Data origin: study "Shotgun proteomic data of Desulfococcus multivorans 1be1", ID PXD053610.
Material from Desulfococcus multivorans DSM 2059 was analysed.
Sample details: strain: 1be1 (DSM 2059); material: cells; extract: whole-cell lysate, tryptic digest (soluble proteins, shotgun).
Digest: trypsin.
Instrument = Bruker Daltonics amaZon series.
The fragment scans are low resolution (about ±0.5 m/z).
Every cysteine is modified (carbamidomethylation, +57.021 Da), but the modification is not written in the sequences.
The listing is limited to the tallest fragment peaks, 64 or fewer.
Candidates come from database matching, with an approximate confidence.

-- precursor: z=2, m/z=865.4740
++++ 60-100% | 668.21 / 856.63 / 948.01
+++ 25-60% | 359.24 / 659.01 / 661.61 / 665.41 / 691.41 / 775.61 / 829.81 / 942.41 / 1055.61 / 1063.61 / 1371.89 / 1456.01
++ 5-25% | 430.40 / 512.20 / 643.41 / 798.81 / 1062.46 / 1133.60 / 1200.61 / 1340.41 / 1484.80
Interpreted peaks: 668.21 is b7 | 856.63 is parent-H2O++ | 359.24 is y3 | 1371.89 is b14 | 775.61 is y7 | 643.41 is y6-NH3 | 1062.46 is y10 | 1484.80 is b15 | 430.40 is y4 | 1133.60 is y11
Likeliest peptide: DLLAIAAGTEDETALAR
Confidence: 90%
Not ruled out: none
Mods: none; Theoretical neutral mass: 1728.8894 Da; Precursor mass error: +25.5 ppm; Intensity explained: 45%; Species: Desulfococcus multivorans; Measured neutral mass: 1728.933 Da